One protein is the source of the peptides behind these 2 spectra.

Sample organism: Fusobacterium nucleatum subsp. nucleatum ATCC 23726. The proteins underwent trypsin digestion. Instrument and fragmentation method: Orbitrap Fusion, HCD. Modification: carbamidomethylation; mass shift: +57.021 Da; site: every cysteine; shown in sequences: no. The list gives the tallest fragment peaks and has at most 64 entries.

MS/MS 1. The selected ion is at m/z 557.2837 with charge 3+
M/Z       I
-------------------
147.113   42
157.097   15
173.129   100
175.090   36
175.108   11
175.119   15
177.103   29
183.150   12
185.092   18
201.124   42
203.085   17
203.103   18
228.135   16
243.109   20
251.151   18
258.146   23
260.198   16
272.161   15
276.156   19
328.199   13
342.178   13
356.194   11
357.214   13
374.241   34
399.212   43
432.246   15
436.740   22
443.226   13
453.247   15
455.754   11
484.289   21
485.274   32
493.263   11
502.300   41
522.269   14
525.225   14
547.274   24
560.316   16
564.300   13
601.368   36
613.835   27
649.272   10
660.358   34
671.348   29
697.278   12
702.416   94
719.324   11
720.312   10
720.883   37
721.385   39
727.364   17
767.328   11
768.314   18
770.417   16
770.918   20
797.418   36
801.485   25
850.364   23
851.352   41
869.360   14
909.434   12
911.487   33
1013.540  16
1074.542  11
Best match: MAGQHGN(+0.98)ATVTVQNLK
Estimated confidence: fairly high, 95%
Not ruled out: none in contention
Assigned peaks: 147.113 y1; 175.090 a2; 203.085 b2; 260.198 y2; 272.161 int. ATV; 342.178 int. VQN; 356.194 int. QNL; 357.214 y3-NH3; 374.241 y3; 443.226 int. TVQN; 484.289 y4-H2O; 485.274 y4-NH3; 502.300 y4; 525.225 b5; 601.368 y5; 697.278 b7; 702.416 y6; 768.314 b8; 801.485 y7; 851.352 b9-H2O; 869.360 b9

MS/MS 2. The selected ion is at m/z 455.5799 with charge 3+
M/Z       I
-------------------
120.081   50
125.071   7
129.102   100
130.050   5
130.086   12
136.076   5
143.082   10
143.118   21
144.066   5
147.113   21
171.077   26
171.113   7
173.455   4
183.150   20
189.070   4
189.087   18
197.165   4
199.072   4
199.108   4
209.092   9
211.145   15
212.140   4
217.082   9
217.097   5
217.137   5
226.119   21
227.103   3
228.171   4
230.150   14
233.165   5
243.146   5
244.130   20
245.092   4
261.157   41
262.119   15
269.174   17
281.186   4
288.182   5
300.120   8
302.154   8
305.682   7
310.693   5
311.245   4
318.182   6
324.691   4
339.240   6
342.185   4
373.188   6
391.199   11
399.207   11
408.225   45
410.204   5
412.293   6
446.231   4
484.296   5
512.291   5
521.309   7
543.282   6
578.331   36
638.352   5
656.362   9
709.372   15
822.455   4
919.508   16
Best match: N(+0.98)TTKPLMGIFNK
Estimated confidence: high, 98%
Not ruled out: none in contention
Assigned peaks: 120.081 F immonium; 129.102 y1-H2O; 130.086 y1-NH3; 143.118 int. GI-CO; 147.113 y1; 171.113 int. GI; 183.150 int. PL-CO; 189.070 int. MG; 189.087 a2; 199.072 b2-H2O; 211.145 int. PL; 212.140 int. TK-H2O; 217.082 b2; 230.150 int. TK; 243.146 y2-H2O; 244.130 y2-NH3; 261.157 y2; 262.119 int. FN; 300.120 b3-H2O; 302.154 int. LMG; 318.182 int. GIF; 339.240 int. KPL; 342.185 int. PLM; 391.199 y3-NH3; 399.207 int. PLMG; 408.225 y3; 512.291 int. PLMGI; 521.309 y4; 543.282 b5; 578.331 y5; 638.352 b6-H2O; 656.362 b6; 709.372 y6; 822.455 y7; 919.508 y8

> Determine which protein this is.
Large ribosomal subunit protein uL3 (rplC, Q8RIF5).

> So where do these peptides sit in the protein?
NTTKPLMGIFNK (58-69), MAGQHGNATVTVQNLK (160-175).

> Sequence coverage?
The coverage comes to 28 of 211 residues, or 13%.